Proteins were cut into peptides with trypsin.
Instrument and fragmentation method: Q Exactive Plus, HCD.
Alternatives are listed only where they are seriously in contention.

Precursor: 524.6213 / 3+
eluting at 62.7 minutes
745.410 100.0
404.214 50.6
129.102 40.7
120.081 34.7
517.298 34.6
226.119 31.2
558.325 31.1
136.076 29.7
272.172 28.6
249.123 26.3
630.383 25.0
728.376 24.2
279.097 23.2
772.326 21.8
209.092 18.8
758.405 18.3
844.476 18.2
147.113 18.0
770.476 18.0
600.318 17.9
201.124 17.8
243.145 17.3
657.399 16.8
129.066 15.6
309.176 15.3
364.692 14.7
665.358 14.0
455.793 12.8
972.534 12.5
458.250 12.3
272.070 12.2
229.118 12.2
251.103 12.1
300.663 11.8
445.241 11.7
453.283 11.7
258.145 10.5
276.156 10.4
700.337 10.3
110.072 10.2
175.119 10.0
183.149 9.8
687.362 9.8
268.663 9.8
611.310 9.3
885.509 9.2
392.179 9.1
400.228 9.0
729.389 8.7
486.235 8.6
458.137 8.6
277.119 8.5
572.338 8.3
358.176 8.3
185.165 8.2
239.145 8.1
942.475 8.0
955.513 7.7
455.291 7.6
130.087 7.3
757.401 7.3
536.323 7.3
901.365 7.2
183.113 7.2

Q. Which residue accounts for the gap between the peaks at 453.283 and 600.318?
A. Between the peaks lies a gap of 147.035, matching methionine (M) with oxidation, for which the residue mass is 147.035.

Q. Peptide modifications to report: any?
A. Yes, record oxidation on M5.

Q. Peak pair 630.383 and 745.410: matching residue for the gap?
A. For a gap of 115.027, the match is aspartate (D), with residue mass 115.027.

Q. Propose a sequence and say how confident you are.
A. NKPLM[+15.9949]QVDLLGAEK
Reliability: 99%

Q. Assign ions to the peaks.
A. 129.066 is int(GA), 129.102 is y1-H2O, 130.087 is y1-NH3, 147.113 is y1, 201.124 is int(DL-CO), 226.119 is b2-NH3, 229.118 is int(DL), 243.145 is b2, 258.145 is y2-H2O, 276.156 is y2, 300.663 is b5^2+, 364.692 is b6^2+, 404.214 is y4, 453.283 is b4, 486.235 is int(PLM[+15.9949]Q), 517.298 is y5, 536.323 is b5-CH4SO, 600.318 is b5, 630.383 is y6, 665.358 is y12^2+, 700.337 is int(PLM[+15.9949]QVD), 728.376 is b6, 745.410 is y7, 844.476 is y8, 942.475 is b8, 955.513 is y9-NH3, 972.534 is y9

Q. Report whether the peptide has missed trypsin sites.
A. Zero missed sites.

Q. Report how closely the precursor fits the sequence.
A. Theoretical m/z 524.6202; mass error +2.0 ppm.

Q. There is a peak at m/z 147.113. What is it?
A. The ion y1 accounts for m/z 147.113: the last residue (K), charge 1+.

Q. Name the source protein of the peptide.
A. Acetyl-CoA carboxylase (WBGene00095227, A0A2A6CU41, Pristionchus pacificus), residues 1336 to 1349.